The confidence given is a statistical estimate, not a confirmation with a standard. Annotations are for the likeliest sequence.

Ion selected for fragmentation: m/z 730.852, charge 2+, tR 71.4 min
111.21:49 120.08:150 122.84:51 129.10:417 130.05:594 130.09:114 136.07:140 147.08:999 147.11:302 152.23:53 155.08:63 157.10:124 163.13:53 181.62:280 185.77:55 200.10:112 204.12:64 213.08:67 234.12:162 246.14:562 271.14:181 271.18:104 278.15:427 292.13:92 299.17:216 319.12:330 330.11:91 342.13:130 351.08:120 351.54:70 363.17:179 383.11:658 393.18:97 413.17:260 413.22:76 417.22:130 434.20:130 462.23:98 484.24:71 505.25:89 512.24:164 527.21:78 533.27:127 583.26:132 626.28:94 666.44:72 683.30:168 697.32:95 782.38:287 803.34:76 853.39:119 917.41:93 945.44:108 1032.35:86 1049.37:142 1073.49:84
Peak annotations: {"147.08": "y1 +Q", "246.14": "y2 +V", "157.10": "b2 +GV", "271.14": "b3 +N", "683.30": "b7", "782.38": "b8 +V", "853.39": "b9 +A", "1073.49": "b11 +YG", "130.05": "y1-NH3", "299.17": "y3-H2O", "129.10": "a2", "200.10": "internal-GAA", "292.13": "internal-AYG", "342.13": "internal-PDE", "363.17": "internal-AYGA", "413.17": "internal-PDEA", "512.24": "internal-PDEAV", "136.07": "immonium Y"}
Candidate sequences:
1. GVNPDEAVAYGAAVQ (0.99)
Theoretical neutral mass: 1459.6943 Da
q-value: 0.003
Residues whose order the peaks leave open: G1-V2, P4-A7, Y10-G11

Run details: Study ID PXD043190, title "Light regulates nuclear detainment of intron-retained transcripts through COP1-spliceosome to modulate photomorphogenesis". The sample is from Arabidopsis thaliana. Conditions of this sample: genotype: DCS2 overexpression (YFP tag); treatment: immunoprecipitation bait DCS2 (YFP tag). The digestion used trypsin. Precursors were fragmented using HCD; instrument: Orbitrap Fusion.